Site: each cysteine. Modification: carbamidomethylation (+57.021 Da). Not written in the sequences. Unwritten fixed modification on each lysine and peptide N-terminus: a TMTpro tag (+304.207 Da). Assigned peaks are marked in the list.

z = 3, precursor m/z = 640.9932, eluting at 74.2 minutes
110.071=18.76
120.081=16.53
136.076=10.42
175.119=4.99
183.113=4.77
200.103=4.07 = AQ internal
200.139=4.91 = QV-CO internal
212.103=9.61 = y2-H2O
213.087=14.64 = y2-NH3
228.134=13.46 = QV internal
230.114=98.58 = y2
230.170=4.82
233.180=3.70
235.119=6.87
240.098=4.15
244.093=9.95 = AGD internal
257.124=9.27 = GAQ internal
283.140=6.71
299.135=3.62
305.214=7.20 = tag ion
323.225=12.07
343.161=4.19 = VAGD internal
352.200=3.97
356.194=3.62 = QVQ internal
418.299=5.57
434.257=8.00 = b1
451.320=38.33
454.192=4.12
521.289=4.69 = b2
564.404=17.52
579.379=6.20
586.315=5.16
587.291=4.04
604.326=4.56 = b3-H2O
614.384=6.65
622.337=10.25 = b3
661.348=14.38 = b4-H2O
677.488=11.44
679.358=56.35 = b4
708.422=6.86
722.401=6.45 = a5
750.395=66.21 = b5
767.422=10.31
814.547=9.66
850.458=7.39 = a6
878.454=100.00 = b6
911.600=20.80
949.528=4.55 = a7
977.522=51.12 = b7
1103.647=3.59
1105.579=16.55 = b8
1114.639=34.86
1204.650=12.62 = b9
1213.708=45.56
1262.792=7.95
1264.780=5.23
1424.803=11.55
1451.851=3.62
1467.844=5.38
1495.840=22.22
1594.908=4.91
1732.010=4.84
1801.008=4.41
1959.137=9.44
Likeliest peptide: ESTGAQVQVAGDMLPN
Estimated probability: 0.99
Runners-up: none in contention
Molecular formula: C74[13C]7H134N20[15N]2O29S
Calculated monoisotopic mass: 1919.9583 Da
Error: -0.3 ppm
Share of listed intensity explained: 57%
Backbone bonds with an ion: 10 of 15
Cleavage: one end was not made by the enzyme

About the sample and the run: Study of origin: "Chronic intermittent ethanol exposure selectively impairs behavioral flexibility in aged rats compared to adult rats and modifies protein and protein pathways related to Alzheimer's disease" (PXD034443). Sample organism: Rattus norvegicus. Sample details: material: hippocampus; time: aged (70 weeks old at start); tmt mix: ethanol gavage and water gavage rats; fraction: 13. Protein cleavage by trypsin. The data come from Q Exactive HF.